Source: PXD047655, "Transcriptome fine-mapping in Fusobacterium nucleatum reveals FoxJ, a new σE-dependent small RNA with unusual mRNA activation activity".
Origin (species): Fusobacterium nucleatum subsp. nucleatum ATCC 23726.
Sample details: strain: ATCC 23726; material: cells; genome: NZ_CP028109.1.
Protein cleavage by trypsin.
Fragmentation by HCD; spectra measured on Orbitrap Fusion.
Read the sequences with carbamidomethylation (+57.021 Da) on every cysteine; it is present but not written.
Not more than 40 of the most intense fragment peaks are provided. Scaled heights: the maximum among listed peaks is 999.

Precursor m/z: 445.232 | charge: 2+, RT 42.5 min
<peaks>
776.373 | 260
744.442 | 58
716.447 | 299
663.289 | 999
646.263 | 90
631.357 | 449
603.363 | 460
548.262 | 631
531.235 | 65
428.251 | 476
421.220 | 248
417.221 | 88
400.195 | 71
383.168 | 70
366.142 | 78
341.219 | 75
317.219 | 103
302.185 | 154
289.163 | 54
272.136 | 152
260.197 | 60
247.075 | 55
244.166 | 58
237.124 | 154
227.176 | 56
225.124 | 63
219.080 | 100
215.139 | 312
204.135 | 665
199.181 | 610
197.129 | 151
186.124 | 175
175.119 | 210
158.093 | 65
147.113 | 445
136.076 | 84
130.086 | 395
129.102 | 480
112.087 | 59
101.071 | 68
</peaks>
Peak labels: 175.119 (y1), 289.163 (y2), 417.221 (y3), 548.262 (y4), 663.289 (y5), 776.373 (y6), 227.176 (b2), 158.093 (y1-17), 272.136 (y2-17), 400.195 (y3-17), 531.235 (y4-17), 646.263 (y5-17), 199.181 (a2), 101.071 (immonium Q), 112.087 (immonium R-17)
Best candidate: IIDMQNR
Confidence in the match: very high
Mods: none; Monoisotopic mass: 888.4487 Da; Intensity explained: 38%; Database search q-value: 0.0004; From protein: Beta-ketoacyl-[acyl-carrier-protein] synthase III (fabH, D5RC77); Position in protein: 146-152; Protein's organism: Fusobacterium nucleatum; Precursor neutral mass: 888.449 Da; Order taken from the database: none